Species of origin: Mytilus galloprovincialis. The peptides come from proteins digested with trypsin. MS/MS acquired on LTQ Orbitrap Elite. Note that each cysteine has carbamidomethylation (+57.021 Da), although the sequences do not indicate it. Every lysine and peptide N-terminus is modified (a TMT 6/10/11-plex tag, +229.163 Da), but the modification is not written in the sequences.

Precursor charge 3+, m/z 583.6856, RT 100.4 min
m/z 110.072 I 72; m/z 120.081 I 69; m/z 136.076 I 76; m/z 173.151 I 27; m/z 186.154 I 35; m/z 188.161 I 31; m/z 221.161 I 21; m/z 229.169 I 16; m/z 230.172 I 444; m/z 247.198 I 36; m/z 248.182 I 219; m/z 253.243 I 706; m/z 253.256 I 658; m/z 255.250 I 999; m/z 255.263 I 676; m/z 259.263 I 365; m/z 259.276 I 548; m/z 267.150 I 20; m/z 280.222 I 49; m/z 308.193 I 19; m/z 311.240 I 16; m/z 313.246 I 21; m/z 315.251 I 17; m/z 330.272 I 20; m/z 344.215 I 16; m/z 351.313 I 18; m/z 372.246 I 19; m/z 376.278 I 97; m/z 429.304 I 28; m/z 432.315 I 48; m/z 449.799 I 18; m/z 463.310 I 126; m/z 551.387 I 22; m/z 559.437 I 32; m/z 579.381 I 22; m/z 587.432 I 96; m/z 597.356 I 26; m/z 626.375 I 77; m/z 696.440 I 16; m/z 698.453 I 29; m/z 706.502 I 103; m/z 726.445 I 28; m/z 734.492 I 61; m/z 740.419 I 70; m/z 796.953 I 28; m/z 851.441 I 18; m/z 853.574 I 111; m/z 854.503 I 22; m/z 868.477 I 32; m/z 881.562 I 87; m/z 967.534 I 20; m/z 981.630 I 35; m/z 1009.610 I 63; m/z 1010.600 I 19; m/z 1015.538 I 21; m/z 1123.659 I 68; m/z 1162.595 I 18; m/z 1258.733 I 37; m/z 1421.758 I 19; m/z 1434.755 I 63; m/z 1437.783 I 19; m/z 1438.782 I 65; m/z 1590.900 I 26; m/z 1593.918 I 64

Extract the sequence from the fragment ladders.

Converting the precursor at m/z 583.6856 (3+) to neutral mass gives 1748.035 Da.

y fragments, read from the C-terminus, starting with one water and one proton (19.018):
y1 376.278: +357.260 = K(+229.16)
y2 463.310: +87.032 = S
y3 626.375: +163.065 = Y
y4 740.419: +114.044 = N
y5 868.477: +128.058 = Q
y6 1015.538: +147.061 = F
y7 1162.595: +147.057 = F
Subtracting the last y ion from MH+: 586.45 = K(+229.16) with the terminal +229.16

Beginning at a proton (1.007), read the b ions from the N-terminus:
b1 587.432: +586.425 = K(+229.16) with the terminal +229.16
b2 734.492: +147.060 = F
b3 881.562: +147.070 = F
b4 1009.610: +128.048 = Q
b5 1123.659: +114.049 = N
Remaining mass between the last b ion and MH+ - H2O: 607.37 = a stretch of undetermined residues

This spectrum was matched to KFFQNYSK, which has a computed mass of 1748.023 Da.

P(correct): 99%
Assignments: 230.172 is tag ion, 463.310 is y2, 853.574 is a3, 706.502 is a2, 376.278 is y1, 587.432 is b1, 881.562 is b3, 626.375 is y3, 136.076 is Imm-Y, 740.419 is y4, 120.081 is Imm-F, 1123.659 is b5, 1009.610 is b4, 734.492 is b2, 981.630 is a4, 559.437 is a1, 868.477 is y5, 1015.538 is y6, 1162.595 is y7, 851.441 is y5-NH3